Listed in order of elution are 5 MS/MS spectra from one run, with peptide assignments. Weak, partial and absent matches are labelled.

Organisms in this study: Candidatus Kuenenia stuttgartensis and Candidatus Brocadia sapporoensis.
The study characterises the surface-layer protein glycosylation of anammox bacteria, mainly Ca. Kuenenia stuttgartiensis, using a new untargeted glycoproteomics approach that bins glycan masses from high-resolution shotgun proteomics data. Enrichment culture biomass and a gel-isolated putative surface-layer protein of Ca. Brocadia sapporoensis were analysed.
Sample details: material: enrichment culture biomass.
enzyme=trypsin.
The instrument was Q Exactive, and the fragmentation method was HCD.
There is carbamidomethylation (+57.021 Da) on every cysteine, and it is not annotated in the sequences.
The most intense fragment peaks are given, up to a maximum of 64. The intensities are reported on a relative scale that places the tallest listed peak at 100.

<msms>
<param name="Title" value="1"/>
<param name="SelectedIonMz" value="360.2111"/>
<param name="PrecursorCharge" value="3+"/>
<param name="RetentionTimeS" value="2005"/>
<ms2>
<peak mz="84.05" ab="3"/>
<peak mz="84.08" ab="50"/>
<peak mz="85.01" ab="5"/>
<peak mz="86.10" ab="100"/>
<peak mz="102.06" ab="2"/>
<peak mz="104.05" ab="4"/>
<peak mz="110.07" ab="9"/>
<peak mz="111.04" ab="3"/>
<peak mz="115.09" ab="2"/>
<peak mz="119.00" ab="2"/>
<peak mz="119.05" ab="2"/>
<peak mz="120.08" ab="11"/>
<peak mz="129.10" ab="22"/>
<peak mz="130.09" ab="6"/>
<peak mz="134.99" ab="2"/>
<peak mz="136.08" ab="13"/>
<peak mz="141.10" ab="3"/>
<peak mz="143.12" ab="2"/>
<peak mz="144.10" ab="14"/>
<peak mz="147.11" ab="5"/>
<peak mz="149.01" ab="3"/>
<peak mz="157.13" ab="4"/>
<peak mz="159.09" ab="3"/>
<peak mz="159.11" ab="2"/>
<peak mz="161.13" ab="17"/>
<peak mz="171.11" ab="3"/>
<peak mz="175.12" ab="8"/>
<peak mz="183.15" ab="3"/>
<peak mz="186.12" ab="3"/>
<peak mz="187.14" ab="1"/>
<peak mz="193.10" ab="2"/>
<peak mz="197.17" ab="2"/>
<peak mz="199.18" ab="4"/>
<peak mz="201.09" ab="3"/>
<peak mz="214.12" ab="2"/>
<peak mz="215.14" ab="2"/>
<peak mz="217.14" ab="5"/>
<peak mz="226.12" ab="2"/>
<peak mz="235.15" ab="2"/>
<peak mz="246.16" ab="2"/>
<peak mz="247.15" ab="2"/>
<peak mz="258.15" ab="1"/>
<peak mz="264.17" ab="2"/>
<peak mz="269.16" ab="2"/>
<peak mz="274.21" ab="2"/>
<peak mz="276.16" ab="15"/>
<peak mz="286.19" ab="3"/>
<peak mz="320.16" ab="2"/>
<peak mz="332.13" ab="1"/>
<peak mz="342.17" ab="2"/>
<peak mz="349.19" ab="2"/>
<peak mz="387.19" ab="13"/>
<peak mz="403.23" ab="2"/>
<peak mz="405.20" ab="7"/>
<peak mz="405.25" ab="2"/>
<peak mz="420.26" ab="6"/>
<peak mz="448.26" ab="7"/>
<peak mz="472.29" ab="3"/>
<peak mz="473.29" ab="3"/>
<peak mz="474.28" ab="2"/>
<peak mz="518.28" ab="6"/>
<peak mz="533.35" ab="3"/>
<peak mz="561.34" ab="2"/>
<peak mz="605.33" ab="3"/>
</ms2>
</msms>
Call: unknown

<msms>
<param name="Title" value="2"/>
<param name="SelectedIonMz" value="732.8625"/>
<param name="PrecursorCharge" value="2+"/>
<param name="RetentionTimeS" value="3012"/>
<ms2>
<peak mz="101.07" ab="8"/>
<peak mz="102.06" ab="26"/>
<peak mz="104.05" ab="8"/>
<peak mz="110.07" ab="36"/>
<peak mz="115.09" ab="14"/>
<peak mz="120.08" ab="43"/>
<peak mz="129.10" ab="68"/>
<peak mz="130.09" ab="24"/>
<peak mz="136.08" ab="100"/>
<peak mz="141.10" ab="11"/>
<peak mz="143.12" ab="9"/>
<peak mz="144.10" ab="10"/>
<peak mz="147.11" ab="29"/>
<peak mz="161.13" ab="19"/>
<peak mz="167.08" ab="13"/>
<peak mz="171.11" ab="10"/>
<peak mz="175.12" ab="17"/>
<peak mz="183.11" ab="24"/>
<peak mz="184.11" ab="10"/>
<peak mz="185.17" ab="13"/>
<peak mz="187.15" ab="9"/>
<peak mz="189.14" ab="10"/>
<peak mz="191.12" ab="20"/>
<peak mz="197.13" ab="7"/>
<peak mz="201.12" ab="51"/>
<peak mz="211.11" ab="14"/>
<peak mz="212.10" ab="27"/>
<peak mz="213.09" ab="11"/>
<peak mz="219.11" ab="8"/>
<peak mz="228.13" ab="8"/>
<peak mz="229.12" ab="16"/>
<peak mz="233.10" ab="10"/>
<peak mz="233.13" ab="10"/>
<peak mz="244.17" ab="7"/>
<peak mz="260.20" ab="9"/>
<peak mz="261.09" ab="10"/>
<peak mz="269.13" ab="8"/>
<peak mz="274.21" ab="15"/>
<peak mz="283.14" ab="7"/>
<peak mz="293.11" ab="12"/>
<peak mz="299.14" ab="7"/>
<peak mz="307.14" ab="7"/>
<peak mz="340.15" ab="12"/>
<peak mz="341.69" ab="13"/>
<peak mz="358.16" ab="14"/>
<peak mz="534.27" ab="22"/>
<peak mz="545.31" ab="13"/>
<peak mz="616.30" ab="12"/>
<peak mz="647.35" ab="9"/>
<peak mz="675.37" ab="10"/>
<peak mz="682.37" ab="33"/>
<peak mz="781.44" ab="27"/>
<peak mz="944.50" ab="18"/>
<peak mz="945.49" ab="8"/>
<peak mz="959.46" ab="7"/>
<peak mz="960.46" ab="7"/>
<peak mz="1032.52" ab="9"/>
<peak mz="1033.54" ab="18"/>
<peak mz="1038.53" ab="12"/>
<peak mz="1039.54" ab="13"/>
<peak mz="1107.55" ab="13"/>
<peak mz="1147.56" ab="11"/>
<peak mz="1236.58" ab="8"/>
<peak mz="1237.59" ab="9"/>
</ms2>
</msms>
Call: EVEYYVHNLE[Methyl]R (prob. 80%); or EVEYYVHNLER[Methyl] (prob. 5%)
Localization is not certain.
Marked peaks for the leading candidate: {"175.12": "y1", "545.31": "y4", "682.37": "y5", "341.69": "y5^2+", "781.44": "y6", "944.50": "y7", "1107.55": "y8", "1236.58": "y9", "229.12": "b2", "358.16": "b3", "1147.56": "b9", "211.11": "b2-18", "340.15": "b3-18", "102.06": "a1", "201.12": "a2", "110.07": "Imm-H", "136.08": "Imm-Y", "1237.59": "y9 iso1"}

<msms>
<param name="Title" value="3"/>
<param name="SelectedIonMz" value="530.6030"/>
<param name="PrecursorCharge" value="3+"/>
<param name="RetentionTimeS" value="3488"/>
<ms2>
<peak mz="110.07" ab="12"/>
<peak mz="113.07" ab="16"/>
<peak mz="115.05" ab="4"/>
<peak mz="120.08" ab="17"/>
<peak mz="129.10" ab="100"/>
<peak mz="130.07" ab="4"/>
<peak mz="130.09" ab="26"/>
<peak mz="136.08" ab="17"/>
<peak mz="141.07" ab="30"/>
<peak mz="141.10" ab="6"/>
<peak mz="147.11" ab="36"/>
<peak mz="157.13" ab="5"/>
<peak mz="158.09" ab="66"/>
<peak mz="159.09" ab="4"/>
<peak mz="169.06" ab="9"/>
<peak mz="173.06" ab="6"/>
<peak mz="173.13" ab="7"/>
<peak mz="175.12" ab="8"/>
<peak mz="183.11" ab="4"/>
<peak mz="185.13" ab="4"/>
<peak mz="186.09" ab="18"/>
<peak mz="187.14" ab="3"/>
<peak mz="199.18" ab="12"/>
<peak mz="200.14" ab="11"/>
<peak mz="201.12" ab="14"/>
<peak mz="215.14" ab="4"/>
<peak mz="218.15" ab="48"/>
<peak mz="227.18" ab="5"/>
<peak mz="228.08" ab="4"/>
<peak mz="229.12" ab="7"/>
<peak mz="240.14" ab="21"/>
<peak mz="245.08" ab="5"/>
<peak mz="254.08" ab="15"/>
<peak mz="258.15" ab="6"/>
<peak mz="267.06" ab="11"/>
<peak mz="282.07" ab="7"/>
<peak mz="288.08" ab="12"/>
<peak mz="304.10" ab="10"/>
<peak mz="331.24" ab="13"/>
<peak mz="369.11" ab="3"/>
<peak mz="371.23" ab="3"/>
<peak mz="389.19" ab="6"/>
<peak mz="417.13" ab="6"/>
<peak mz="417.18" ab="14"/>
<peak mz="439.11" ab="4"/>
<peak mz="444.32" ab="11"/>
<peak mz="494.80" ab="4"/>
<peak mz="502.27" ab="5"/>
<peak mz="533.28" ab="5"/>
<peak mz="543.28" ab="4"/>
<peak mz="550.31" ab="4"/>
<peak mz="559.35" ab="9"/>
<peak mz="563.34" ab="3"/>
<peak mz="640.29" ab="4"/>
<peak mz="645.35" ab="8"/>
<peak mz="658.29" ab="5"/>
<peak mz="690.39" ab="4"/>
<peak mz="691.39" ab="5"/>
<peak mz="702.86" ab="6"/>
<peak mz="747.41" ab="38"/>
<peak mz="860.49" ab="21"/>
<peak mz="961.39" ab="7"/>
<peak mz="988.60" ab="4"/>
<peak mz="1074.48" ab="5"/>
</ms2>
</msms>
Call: NAN[Deamidated]GDEKIGMDLIAK (prob. 90%)
Mods: deamidation on N3
Elemental formula: C66H112N18O25S
Calculated monoisotopic mass: 1588.7767 Da
Precursor mass error: +6.6 ppm
From protein: Chaperonin GroEL (groEL, Q1PY41)
Organism: Kuenenia stuttgartiensis
Marked peaks: {"147.11": "y1", "218.15": "y2", "331.24": "y3", "444.32": "y4", "559.35": "y5", "690.39": "y6", "747.41": "y7", "860.49": "y8", "988.60": "y9", "494.80": "y9^2+", "645.35": "y12^2+", "702.86": "y13^2+", "186.09": "b2", "129.10": "y1-18", "130.09": "y1-17", "200.14": "y2-18", "201.12": "y2-17", "550.31": "y10-18^2+", "169.06": "b2-17", "158.09": "a2", "157.13": "int. IA-28", "173.06": "int. N[Deamidated]G", "185.13": "int. IA", "199.18": "int. LI-28", "227.18": "int. LI", "229.12": "int. DL", "240.14": "int. EK-18", "245.08": "int. DE", "258.15": "int. EK", "288.08": "int. N[Deamidated]GD", "304.10": "int. GMD", "371.23": "int. EKI", "417.13": "int. N[Deamidated]GDE", "417.18": "int. IGMD"}

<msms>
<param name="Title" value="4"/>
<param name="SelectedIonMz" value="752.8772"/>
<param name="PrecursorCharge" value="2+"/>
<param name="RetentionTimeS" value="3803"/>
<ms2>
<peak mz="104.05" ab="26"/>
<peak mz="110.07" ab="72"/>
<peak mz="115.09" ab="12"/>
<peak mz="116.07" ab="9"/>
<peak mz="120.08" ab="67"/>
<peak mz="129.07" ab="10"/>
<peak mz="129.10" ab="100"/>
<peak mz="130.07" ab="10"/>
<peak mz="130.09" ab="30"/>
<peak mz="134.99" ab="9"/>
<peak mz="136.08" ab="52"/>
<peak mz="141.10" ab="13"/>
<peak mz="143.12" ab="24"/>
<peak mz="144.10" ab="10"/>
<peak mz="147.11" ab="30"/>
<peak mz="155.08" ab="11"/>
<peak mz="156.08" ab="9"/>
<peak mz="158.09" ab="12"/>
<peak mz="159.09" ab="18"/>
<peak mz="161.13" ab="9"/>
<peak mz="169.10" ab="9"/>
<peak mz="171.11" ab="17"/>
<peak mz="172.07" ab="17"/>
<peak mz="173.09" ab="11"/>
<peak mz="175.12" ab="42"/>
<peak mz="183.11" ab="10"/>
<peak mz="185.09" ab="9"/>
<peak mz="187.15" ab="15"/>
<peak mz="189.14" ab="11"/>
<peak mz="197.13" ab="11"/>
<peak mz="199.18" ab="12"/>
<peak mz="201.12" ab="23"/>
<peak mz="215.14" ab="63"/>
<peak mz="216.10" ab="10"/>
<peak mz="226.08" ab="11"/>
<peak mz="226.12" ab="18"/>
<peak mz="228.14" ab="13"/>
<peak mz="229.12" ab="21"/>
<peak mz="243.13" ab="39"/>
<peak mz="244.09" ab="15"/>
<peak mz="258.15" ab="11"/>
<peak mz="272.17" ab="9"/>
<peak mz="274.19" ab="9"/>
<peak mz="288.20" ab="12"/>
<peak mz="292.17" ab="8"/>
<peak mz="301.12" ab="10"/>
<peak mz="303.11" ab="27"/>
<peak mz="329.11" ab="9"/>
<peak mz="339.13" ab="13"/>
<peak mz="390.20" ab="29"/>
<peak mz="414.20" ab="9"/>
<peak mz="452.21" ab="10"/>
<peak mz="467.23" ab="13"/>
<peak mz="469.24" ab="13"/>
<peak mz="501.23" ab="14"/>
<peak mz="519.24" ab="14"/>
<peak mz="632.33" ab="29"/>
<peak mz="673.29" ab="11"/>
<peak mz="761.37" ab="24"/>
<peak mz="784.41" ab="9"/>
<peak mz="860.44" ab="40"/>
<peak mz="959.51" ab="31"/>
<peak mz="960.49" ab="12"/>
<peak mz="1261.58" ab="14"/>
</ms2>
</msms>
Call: LENGMVVELENEK with an M+1 precursor (prob. 99%)
Mods: none
Elemental formula: C63H106N16O24S
Calculated monoisotopic mass: 1502.7287 Da
From protein: Putative NAD(P) oxidoreductase, FAD-containing subunit (KsCSTR_46790, Q1PW50)
Organism: Kuenenia stuttgartiensis
Marked peaks: {"147.11": "y1", "390.20": "y3", "519.24": "y4", "632.33": "y5", "761.37": "y6", "860.44": "y7", "959.51": "y8", "243.13": "b2", "414.20": "b4", "129.10": "y1-18", "130.09": "y1-17", "258.15": "y2-18", "501.23": "y4-18", "215.14": "a2", "303.11": "int. NGM", "104.05": "Imm-M"}

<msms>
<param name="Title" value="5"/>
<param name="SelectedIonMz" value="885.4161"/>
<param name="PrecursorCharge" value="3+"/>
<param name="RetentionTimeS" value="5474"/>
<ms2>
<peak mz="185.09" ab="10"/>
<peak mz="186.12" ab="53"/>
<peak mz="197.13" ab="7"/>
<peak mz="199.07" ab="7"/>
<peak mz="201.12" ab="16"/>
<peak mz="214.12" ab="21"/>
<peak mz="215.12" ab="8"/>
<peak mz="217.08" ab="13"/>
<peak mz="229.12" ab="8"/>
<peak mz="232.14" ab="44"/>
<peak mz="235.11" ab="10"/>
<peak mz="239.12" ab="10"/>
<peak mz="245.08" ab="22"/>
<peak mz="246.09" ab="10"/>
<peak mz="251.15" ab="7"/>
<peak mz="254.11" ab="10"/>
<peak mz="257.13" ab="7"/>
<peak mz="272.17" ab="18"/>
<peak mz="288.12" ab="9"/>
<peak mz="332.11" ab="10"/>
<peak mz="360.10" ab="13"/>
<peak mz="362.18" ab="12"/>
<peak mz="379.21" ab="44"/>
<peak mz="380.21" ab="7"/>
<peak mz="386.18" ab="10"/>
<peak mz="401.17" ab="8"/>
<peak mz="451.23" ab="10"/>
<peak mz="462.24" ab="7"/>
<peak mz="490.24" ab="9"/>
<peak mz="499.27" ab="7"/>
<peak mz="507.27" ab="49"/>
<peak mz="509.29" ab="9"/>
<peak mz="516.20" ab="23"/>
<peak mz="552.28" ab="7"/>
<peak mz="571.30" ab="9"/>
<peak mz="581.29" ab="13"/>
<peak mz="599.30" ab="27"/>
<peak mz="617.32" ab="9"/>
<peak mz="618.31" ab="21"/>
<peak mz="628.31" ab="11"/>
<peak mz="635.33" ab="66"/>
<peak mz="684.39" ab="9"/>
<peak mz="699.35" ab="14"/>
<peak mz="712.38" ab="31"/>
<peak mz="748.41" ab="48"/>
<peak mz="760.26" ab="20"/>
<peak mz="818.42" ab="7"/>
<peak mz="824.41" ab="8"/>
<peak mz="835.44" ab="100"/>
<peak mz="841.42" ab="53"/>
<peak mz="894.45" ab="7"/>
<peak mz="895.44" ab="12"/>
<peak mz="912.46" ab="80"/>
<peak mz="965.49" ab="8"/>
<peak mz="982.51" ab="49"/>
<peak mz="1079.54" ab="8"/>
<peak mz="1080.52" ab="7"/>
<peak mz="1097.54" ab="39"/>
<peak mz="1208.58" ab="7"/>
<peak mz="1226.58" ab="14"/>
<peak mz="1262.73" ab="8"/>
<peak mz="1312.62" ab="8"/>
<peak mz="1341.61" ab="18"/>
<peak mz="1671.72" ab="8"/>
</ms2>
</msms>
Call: NVFTHIEAPSSEDEDFSLQQFGR with an M+1 precursor (prob. 99%)
Mods: none
Elemental formula: C116H169N31O41
Calculated monoisotopic mass: 2652.2092 Da
From protein: Beta-barrel porin 2 (KsCSTR_34360, Q1Q459)
Organism: Kuenenia stuttgartiensis
Marked peaks: {"232.14": "y2", "379.21": "y3", "507.27": "y4", "635.33": "y5", "748.41": "y6", "835.44": "y7", "982.51": "y8", "1097.54": "y9", "1226.58": "y10", "1341.61": "y11", "214.12": "b2", "462.24": "b4", "599.30": "b5", "712.38": "b6", "841.42": "b7", "912.46": "b8", "1312.62": "b12", "1671.72": "b15", "215.12": "y2-17", "362.18": "y3-17", "490.24": "y4-17", "618.31": "y5-17", "818.42": "y7-17", "965.49": "y8-17", "1080.52": "y9-17", "1208.58": "y10-18", "581.29": "b5-18", "894.45": "b8-18", "895.44": "b8-17", "186.12": "a2", "571.30": "a5", "185.09": "int. PS", "199.07": "int. SE-18", "201.12": "int. SL", "217.08": "int. SE", "235.11": "int. FS", "239.12": "int. TH", "245.08": "int. ED", "251.15": "int. HI", "257.13": "int. QQ", "360.10": "int. DED", "386.18": "int. FTH", "401.17": "int. PSSE", "451.23": "int. HIEA", "499.27": "int. FTHI", "516.20": "int. PSSED"}